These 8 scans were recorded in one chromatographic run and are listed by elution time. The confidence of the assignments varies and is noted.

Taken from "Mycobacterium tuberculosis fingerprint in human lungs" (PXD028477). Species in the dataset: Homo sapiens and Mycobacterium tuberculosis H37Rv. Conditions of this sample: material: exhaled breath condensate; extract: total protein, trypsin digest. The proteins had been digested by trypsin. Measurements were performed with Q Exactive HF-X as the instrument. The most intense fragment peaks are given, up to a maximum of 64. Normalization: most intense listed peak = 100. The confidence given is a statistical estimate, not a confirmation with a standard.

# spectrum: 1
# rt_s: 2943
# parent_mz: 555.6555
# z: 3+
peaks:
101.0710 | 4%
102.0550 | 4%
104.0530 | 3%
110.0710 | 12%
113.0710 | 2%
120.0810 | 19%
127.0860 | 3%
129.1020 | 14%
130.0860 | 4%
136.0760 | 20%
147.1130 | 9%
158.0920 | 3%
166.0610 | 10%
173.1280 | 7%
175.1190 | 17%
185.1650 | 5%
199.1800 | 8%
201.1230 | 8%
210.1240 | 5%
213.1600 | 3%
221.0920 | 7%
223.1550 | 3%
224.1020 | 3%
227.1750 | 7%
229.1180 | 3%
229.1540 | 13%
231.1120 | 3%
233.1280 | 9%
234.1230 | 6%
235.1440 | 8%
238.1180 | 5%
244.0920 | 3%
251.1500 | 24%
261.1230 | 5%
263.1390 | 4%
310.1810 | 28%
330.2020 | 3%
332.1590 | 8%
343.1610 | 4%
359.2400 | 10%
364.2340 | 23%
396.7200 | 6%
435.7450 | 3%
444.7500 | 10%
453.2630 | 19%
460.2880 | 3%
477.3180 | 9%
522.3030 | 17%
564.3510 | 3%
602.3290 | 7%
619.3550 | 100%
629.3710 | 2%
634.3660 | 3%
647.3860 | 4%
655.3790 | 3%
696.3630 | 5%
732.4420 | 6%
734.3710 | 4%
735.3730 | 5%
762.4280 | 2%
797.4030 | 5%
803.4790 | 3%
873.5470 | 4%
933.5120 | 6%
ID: IHLIST[Dehydrated]QSAIPYALR
ID confidence: moderate, 75%
Other contenders: IHLISTQS[Dehydrated]AIPYALR (very low, 10%)
Positional isomers that this scan does not fully resolve.
From protein: Fibrinogen gamma chain (FGG, P02679)
Annotated peaks (first sequence): y1 (175.1190), y3 (359.2400), y4 (522.3030), y5 (619.3550), y5 2+ (310.1810), y6 (732.4420), y7 (803.4790), b2 (251.1500), b3 (364.2340), b4 (477.3180), b5 (564.3510), b6 (647.3860), b9 (933.5120), y1-NH3 (158.0920), y5-NH3 (602.3290), b6-H2O (629.3710), a2 (223.1550), int. IS-CO (173.1280), int. LI-CO (199.1800), int. IS (201.1230), int. LI (227.1750), int. PY-CO (233.1280), int. PY (261.1230), int. PYA (332.1590), imm. Q (101.0710), imm. H (110.0710), imm. Y (136.0760)

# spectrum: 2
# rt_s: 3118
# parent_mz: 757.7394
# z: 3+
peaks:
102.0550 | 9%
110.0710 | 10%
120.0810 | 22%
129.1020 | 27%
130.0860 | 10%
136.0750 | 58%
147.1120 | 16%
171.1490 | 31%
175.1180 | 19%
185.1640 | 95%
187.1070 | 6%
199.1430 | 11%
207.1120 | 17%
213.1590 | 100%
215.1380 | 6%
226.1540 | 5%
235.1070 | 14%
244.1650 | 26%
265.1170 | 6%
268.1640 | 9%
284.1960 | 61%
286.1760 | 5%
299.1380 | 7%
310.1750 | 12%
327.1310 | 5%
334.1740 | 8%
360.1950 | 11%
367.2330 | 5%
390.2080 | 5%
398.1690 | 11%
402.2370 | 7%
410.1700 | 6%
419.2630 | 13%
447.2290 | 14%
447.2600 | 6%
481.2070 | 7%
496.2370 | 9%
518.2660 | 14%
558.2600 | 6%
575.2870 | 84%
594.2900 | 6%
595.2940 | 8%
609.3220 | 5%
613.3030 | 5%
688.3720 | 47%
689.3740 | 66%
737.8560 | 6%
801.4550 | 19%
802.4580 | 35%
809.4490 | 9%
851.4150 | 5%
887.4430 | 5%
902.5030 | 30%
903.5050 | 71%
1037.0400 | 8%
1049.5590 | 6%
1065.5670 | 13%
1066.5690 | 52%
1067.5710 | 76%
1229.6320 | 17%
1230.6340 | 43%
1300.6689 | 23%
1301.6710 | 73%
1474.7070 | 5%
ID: VVSVLTVVHQDWLNGKE[Carbamidomethyl]YK
ID confidence: very low, 15%
Other contenders: VVSVLTVVHQDWLNGK[Carbamidomethyl]EYK (very low, 15%); VVSVLTVVH[Carbamidomethyl]QDWLNGKEYK (very low, 10%)
Positional isomers that this scan does not fully resolve.
Annotated peaks (first sequence): y1 (147.1120), y2 (310.1750), y3 (496.2370), y11 (1474.7070), y11 2+ (737.8560), y14 2+ (887.4430), y17 2+ (1037.0400), b2 (199.1430), b3 (286.1760), y1-H2O (129.1020), y1-NH3 (130.0860), b3-H2O (268.1640), b4-H2O (367.2330), a2 (171.1490), imm. H (110.0710), imm. Y (136.0750)

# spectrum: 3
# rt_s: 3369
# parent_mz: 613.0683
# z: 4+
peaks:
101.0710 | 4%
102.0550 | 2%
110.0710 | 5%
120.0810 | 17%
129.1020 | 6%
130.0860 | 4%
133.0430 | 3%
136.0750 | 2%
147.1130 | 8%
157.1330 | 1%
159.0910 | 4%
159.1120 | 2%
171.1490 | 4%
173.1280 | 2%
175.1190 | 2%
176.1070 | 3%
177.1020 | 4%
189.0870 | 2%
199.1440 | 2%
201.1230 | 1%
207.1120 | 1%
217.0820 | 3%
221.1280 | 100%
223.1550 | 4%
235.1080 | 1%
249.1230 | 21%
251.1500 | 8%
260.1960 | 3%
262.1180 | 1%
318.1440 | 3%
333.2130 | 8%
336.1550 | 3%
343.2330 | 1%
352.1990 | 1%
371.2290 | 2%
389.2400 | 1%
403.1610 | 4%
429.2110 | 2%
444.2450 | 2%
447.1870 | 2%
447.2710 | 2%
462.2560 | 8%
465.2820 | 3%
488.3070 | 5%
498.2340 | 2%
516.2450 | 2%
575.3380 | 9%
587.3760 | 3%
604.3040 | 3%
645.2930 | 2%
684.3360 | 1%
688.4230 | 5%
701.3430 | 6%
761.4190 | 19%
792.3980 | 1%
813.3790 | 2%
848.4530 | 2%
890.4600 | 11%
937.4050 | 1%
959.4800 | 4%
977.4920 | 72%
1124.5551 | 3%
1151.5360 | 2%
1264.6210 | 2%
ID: HLTIPYFRDEELSC[Carbamidomethyl]TVVELK
ID confidence: very high, 99%
Molecular formula: C110H173N27O34S | Bond coverage: 11 of 19 | From protein: Alpha-1-antichymotrypsin (SERPINA3, P01011) | Peptide ends: one end was not made by the enzyme
Annotated peaks: y1 (147.1130), y2 (260.1960), y3 (389.2400), y4 (488.3070), y5 (587.3760), y6 (688.4230), y7 (848.4530), b2 (251.1500), b3 (352.1990), b4 (465.2820), b11 2+ (701.3430), y1-H2O (129.1020), y1-NH3 (130.0860), y3-H2O (371.2290), b4-H2O (447.2710), b13-H2O 2+ (792.3980), a2 (223.1550), imm. E (102.0550), imm. H (110.0710), imm. F (120.0810), imm. C(cam) (133.0430), imm. Y (136.0750)

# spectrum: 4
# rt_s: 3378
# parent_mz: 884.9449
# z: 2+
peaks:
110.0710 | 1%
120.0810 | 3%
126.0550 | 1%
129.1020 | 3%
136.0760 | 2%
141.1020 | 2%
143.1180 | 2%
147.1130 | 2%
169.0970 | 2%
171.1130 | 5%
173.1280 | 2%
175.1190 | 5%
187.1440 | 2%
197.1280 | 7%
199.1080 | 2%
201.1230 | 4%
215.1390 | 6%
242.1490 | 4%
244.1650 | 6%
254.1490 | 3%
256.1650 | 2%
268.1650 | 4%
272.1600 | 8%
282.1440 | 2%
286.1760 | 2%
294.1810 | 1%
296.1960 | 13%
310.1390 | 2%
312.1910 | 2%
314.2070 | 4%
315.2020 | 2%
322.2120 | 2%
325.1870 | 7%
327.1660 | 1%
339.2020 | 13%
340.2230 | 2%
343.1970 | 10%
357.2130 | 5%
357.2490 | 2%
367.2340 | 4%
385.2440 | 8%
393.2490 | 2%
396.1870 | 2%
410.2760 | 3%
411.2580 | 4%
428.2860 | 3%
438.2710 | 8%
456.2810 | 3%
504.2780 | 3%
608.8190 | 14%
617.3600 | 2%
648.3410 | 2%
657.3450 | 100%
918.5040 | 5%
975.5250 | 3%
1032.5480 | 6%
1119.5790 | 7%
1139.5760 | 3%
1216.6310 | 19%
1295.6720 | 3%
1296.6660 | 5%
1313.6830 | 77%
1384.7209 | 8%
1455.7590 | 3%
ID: LSALAGTVC[Carbamidomethyl]EHDPRSR
ID confidence: very low, 35%
Other contenders: VAPTETFTYEWTVPK (very low, 5%)
The fragments do not clearly separate these candidates.
Annotated peaks (first sequence): y1 (175.1190), b2 (201.1230), b3 (272.1600), b4 (385.2440), b5 (456.2810), b3-H2O (254.1490), b4-H2O (367.2340), b5-H2O (438.2710), a2 (173.1280), a3 (244.1650), a4 (357.2490), a5 (428.2860), imm. H (110.0710)

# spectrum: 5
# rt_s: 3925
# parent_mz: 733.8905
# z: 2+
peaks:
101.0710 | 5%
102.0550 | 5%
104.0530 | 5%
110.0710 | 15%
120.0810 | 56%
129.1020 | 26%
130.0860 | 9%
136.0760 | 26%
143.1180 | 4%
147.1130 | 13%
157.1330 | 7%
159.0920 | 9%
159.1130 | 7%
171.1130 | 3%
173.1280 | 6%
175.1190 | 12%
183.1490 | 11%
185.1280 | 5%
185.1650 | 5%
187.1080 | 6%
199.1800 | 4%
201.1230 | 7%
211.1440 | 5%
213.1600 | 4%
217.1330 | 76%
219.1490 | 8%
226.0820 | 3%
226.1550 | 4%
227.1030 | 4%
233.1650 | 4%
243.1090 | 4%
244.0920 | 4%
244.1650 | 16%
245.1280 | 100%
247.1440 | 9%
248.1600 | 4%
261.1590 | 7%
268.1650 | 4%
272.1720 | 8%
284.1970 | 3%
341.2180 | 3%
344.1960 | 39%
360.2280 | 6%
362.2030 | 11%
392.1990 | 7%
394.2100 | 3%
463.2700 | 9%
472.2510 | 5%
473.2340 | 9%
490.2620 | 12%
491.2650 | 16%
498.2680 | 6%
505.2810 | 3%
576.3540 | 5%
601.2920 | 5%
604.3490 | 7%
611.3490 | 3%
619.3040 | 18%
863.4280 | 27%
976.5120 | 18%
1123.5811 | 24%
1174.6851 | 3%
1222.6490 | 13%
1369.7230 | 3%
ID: PFVFLMIEQNTK
ID confidence: very high, 99%
Molecular formula: C69H107N15O18S | Bond coverage: 10 of 11 | From protein: Alpha-1-antitrypsin (SERPINA1, P01009)
Annotated peaks: y1 (147.1130), y2 (248.1600), y3 (362.2030), y4 (490.2620), y5 (619.3040), y7 (863.4280), y8 (976.5120), y9 (1123.5811), y10 (1222.6490), y11 (1369.7230), b2 (245.1280), b3 (344.1960), b4 (491.2650), b5 (604.3490), y1-H2O (129.1020), y1-NH3 (130.0860), y4-H2O (472.2510), y4-NH3 (473.2340), y5-H2O (601.2920), a2 (217.1330), a4 (463.2700), a5 (576.3540), int. FV-CO (219.1490), int. FL-CO (233.1650), int. QN (243.1090), int. FV (247.1440), int. FL (261.1590), int. VFL (360.2280), int. FLM (392.1990), int. FVF (394.2100), int. FLMI (505.2810), imm. Q (101.0710), imm. E (102.0550), imm. M (104.0530), imm. F (120.0810)

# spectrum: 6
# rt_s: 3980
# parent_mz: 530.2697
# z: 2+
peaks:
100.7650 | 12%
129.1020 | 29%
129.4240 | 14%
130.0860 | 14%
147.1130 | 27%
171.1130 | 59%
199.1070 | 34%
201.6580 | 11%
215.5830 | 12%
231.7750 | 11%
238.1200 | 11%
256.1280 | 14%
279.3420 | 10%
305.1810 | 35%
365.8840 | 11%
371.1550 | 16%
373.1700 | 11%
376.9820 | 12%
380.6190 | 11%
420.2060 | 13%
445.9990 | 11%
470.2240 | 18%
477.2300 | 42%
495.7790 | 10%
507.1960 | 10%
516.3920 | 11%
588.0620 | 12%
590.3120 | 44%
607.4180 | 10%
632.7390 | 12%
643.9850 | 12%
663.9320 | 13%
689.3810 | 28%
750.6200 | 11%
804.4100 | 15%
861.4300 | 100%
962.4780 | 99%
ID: PTGDVIGDSAK
ID confidence: very high, 99%
Molecular formula: C44H74N12O18 | Bond coverage: 9 of 10 | From protein: Alpha-2-macroglobulin (A2M, P01023) | Peptide ends: one end was not made by the enzyme
Annotated peaks: y1 (147.1130), y3 (305.1810), y4 (420.2060), y5 (477.2300), y6 (590.3120), y7 (689.3810), y8 (804.4100), y9 (861.4300), y10 (962.4780), b2 (199.1070), b3 (256.1280), b4 (371.1550), b5 (470.2240), y1-H2O (129.1020), y1-NH3 (130.0860), b3-H2O (238.1200), a2 (171.1130), int. TGDV (373.1700)

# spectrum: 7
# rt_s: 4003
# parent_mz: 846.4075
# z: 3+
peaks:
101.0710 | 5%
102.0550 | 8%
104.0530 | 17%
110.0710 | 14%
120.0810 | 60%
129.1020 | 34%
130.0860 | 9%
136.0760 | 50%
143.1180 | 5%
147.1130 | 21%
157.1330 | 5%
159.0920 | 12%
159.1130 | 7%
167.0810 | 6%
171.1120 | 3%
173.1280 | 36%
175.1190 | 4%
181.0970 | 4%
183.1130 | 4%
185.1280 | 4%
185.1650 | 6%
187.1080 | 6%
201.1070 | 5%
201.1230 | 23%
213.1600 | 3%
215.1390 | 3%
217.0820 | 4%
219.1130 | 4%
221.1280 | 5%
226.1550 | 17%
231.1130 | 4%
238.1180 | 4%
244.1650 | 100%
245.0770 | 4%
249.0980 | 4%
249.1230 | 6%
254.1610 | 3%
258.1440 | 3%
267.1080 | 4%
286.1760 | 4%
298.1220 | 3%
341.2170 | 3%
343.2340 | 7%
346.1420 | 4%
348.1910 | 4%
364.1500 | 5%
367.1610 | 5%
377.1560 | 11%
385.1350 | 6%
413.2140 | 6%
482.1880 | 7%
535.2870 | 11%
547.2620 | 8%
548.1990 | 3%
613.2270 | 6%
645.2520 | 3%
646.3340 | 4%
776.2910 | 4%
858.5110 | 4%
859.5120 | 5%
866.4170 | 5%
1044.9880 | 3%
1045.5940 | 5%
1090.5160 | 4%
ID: SLFTDLEAENDVLHC[Cysteinyl]VAFAVPK
ID confidence: very low, 35%
Annotated peaks: y1 (147.1130), y2 (244.1650), y3 (343.2340), y9 (1090.5160), y15 2+ (866.4170), y18 2+ (1044.9880), b2 (201.1230), b3 (348.1910), y1-H2O (129.1020), y1-NH3 (130.0860), y2-H2O (226.1550), b2-H2O (183.1130), a2 (173.1280), int. VA-CO (143.1180), int. VA (171.1120), int. VL-CO (185.1650), int. VL (213.1600), int. TD (217.0820), int. AF (219.1130), int. FT-CO (221.1280), int. FT-H2O (231.1130), int. FT (249.1230), int. FTD-H2O (346.1420), int. FTD (364.1500), imm. E (102.0550), imm. H (110.0710), imm. F (120.0810)

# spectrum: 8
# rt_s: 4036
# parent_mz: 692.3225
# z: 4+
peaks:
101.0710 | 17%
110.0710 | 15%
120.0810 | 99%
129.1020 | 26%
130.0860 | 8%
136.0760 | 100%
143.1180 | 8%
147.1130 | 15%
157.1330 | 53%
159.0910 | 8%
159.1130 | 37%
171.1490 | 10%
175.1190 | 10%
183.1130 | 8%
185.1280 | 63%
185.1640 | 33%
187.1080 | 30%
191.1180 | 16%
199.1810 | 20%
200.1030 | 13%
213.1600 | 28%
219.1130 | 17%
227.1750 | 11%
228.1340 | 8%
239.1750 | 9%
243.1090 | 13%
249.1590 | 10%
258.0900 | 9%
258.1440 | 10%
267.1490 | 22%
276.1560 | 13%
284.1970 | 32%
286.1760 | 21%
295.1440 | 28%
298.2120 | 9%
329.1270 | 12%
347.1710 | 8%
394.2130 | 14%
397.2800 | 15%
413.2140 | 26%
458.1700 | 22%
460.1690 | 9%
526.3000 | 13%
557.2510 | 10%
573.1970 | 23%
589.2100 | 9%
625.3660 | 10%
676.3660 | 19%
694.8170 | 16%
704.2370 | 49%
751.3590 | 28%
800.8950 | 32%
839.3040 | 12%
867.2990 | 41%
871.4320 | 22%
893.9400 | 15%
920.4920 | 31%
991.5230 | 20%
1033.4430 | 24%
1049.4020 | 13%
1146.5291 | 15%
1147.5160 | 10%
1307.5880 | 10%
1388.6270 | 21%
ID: MPC[Carbamidomethyl]AEDYLSVVLNQLC[Glutathione]VLHEK
ID confidence: high, 90%
Molecular formula: C117H188N30O39S4 | Bond coverage: 15 of 20 | From protein: Albumin (ALB, P02768)
Annotated peaks: y1 (147.1130), y2 (276.1560), y3 (413.2140), y4 (526.3000), y5 (625.3660), y6 (1033.4430), y7 (1146.5291), y9 (1388.6270), y9 2+ (694.8170), y10 2+ (751.3590), y11 2+ (800.8950), y13 2+ (893.9400), b4 (460.1690), b5 (589.2100), b6 (704.2370), b7 (867.2990), y1-H2O (129.1020), y1-NH3 (130.0860), y2-H2O (258.1440), b9-H2O (1049.4020), a7 (839.3040), int. SVV (286.1760), int. PC[Carbamidomethyl]A (329.1270), int. PC[Carbamidomethyl]AE (458.1700), int. PC[Carbamidomethyl]AED (573.1970), imm. Q (101.0710), imm. H (110.0710), imm. Y (136.0760)